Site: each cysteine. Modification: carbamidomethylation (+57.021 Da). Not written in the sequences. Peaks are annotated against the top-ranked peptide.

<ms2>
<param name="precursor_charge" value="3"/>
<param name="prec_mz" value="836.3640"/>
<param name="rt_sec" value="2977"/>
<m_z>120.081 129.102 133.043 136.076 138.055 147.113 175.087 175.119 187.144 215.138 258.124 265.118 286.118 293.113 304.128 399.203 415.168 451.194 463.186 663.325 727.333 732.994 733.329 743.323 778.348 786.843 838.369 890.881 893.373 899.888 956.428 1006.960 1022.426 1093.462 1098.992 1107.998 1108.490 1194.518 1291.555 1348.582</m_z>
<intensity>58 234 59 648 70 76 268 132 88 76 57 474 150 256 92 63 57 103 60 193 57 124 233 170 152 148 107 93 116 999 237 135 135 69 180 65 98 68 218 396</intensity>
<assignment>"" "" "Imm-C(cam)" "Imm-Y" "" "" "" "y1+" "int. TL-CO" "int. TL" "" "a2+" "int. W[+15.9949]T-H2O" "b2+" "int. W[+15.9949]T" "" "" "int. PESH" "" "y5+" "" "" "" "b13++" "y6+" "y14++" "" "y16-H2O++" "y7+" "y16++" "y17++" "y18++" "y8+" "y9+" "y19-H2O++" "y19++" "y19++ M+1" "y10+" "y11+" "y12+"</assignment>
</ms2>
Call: YEW[+15.9949]TLPESHGPTAEDDNCLTR
Estimated confidence: 90%
Precursor error: -0.2 ppm; Bond coverage: 14 of 20; From protein: Hephaestin (cp, A0A8C4EIT7); Precursor neutral mass: 2506.070 Da

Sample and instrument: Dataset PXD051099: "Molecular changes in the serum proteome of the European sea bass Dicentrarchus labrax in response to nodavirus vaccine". Sampled organism(s): Dicentrarchus labrax. The proteins were cleaved with trypsin. Recorded on Orbitrap Exploris 480.